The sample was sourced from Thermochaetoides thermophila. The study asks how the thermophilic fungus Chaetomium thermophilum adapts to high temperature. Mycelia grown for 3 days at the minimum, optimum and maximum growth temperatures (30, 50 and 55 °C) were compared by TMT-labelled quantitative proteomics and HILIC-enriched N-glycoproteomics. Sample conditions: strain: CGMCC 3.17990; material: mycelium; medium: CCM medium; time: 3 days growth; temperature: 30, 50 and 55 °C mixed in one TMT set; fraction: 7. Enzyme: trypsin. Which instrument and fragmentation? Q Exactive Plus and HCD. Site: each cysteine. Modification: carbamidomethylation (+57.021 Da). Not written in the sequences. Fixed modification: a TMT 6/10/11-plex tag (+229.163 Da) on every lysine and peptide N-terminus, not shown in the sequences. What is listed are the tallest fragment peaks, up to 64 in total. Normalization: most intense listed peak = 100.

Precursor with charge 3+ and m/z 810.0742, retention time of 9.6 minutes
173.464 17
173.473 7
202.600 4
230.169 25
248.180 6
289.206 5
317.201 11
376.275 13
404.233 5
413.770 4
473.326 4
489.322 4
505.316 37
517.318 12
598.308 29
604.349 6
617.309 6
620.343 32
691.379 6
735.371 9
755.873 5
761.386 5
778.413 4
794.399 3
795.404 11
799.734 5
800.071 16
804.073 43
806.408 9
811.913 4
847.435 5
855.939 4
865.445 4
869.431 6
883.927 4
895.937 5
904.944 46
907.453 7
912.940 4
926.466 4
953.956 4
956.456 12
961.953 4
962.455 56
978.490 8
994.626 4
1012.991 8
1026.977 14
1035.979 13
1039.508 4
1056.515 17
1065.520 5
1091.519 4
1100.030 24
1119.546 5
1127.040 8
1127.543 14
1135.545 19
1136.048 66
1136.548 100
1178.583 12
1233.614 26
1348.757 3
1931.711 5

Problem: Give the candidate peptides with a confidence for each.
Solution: SSLSSSSSSRPASATADDEK (prob. 99%)

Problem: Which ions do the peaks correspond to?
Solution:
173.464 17 ?
173.473 7 ?
202.600 4 ?
230.169 25 whole tag
248.180 6 ?
289.206 5 a1
317.201 11 b1
376.275 13 y1
404.233 5 b2
413.770 4 ?
473.326 4 ?
489.322 4 a3
505.316 37 y2
517.318 12 b3
598.308 29 b10²⁺
604.349 6 b4
617.309 6 y10²⁺
620.343 32 y3
691.379 6 b5
735.371 9 y4
755.873 5 ?
761.386 5 b14²⁺
778.413 4 b6
794.399 3 ?
795.404 11 ?
799.734 5 ?
800.071 16 ?
804.073 43 prec-H2O³⁺
806.408 9 y5
811.913 4 b15²⁺
847.435 5 b16²⁺
855.939 4 ?
865.445 4 b7
869.431 6 y15²⁺
883.927 4 ?
895.937 5 b17-H2O²⁺
904.944 46 b17²⁺
907.453 7 y6
912.940 4 y16²⁺
926.466 4 ?
953.956 4 ?
956.456 12 y17²⁺
961.953 4 ?
962.455 56 b18²⁺
978.490 8 y7
994.626 4 ?
1012.991 8 y18²⁺
1026.977 14 b19²⁺
1035.979 13 ?
1039.508 4 b9
1056.515 17 y19²⁺
1065.520 5 y8
1091.519 4 ?
1100.030 24 ?
1119.546 5 ?
1127.040 8 ?
1127.543 14 ?
1135.545 19 ?
1136.048 66 ?
1136.548 100 ?
1178.583 12 b10-NH3
1233.614 26 y10
1348.757 3 ?
1931.711 5 ?

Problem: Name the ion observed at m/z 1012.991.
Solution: m/z 1012.991 = y18²⁺; the last 18 residues (LSSSSSSRPASATADDEK), charge 2+.

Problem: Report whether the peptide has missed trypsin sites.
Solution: No missed sites.